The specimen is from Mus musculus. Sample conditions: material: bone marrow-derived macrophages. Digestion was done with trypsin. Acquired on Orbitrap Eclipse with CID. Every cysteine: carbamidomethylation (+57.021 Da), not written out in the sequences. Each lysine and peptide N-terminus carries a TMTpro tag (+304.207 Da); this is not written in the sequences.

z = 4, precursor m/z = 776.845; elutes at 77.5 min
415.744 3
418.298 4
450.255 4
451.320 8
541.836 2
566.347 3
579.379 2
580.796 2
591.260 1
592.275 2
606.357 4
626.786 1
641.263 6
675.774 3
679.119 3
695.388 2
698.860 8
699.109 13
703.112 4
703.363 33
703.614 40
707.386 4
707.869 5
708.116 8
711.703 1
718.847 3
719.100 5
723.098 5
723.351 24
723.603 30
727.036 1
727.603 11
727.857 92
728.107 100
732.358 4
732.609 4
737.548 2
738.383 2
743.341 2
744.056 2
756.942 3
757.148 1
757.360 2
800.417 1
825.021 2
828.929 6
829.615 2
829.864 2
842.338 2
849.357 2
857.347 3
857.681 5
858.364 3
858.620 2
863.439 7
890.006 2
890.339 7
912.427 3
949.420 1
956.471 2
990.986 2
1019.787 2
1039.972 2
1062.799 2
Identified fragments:
451.320	y1 +K
541.836	y6(2+)
606.357	y7(2+) +E
707.386	y9(2+) +SD
800.417	y11(2+) +GE
828.929	y12(2+) +G
912.427	y13(2+) +S[+79.9663]
641.263	b8(2+)
863.439	y13-H3PO4(2+)
956.471	y15-H3PO4(2+)
1039.972	y16-H3PO4(2+)
415.744	b5-H3PO4(2+)
592.275	b8-H3PO4(2+)
675.774	b9-H3PO4(2+)
Ranking:
1. SRVNS[+79.9663]S[+79.9663]GES[+79.9663]GGESDEFLQSRK: 60%
2. S[+79.9663]RVNSS[+79.9663]GES[+79.9663]GGESDEFLQSRK: 25%
The peaks do not settle the modification site.
Organism: Mus musculus